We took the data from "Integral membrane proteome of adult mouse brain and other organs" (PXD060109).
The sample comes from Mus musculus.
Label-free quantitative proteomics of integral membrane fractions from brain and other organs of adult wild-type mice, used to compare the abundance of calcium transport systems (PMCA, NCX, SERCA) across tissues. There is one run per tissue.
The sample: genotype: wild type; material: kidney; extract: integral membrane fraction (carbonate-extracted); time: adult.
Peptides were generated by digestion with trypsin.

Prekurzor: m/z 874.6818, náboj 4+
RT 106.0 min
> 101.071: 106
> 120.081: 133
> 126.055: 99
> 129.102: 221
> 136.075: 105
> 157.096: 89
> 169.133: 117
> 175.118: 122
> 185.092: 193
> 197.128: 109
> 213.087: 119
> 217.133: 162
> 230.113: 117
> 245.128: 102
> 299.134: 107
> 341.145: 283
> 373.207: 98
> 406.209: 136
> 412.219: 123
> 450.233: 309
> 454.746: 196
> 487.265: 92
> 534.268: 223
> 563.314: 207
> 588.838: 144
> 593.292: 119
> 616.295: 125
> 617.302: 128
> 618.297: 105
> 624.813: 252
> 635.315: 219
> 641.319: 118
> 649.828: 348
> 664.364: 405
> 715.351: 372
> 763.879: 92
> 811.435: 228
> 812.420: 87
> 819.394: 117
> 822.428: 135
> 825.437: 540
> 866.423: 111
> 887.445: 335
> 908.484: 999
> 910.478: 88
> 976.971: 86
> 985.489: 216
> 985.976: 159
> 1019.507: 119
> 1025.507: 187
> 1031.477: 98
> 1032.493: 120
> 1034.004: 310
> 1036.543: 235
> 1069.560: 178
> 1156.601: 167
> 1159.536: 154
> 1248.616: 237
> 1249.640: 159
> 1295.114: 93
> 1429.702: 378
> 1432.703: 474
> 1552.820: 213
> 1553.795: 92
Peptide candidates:
1. AKDKESLDPSNLMPPPNQTPSPDQPFTLSTSR: 90%
Mods: none
Monoisotopic mass: 3494.6988 Da
Intensity explained: 70%
Bond coverage: 15 of 31
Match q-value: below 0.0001
From protein: Holocytochrome c-type synthase (Hccs, P53702)
Measured neutral mass: 3494.698 Da
Order not fixed by the main ion series: A1-D8, P9-N11, P16-T19, P20-S21, P22-D23, S29-S31
Peak annotations:
ion	m/z
immonium Q	101.071
immonium F	120.081
PS-CO internal	157.096
y1	175.118
PS internal	185.092
DP internal	213.087
QT internal	230.113
y2-NH3	245.128
PSN internal	299.134
PDQ internal	341.145
PPPN internal	406.209
PSNL internal	412.219
y4	450.233
y8(2+)	454.746
PPPNQ internal	534.268
y5	563.314
b11(2+)	593.292
y11-NH3(2+)	616.295
y11(2+)	624.813
PPPNQT internal	635.315
b6-H2O	641.319
b12(2+)	649.828
y6	664.364
b13(2+)	715.351
b14(2+)	763.879
y7	811.435
b15(2+)	812.420
b8	887.445
y8	908.484
y18-NH3(2+)	976.971
y18(2+)	985.489
y9-NH3	1019.507
y19-NH3(2+)	1025.507
b19(2+)	1032.493
y19(2+)	1034.004
y9	1036.543
y11	1248.616
b13	1429.702
y13	1432.703